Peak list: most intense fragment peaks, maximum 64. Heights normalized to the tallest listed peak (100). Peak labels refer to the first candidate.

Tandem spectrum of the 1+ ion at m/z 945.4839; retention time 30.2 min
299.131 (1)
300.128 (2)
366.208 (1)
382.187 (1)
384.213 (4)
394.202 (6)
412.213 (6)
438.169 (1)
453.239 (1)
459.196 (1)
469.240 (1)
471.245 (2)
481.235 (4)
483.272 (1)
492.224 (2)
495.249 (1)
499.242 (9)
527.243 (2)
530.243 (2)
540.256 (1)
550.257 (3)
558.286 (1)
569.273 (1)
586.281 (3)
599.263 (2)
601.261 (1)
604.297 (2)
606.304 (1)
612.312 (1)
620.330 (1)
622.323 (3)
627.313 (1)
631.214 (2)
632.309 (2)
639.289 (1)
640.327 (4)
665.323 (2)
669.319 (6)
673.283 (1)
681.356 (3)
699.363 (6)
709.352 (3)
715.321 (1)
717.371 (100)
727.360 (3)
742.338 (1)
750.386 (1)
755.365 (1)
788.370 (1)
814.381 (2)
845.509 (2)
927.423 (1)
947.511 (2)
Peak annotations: 717.371: y8; 499.242: a6; 699.363: y8-H2O; 412.213: internal PGGSL; 640.327: b7; 709.352: b8-H2O; 622.323: b7-H2O; 727.360: b8; 527.243: b6; 814.381: b9; 299.131: internal PGGS; 620.330: y7
Putative peptide: EVPGGSLSSL (prob. 0.99)
Mods: none; Molecular formula: C40H68N10O16; Share of listed intensity explained: 64%; Bond coverage: 6 of 9; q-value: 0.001; Measured neutral mass: 944.477 Da

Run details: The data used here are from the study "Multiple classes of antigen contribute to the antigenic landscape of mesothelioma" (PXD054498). The sample material stems from Homo sapiens. Conditions of this sample: material: pleural effusion cells; clinical group: epithelioid malignant pleural mesothelioma; extract: HLA class I peptides (W6/32 immunoprecipitation). No protease digestion was performed before the peptides were measured. Spectra from Bruker Daltonics timsTOF series.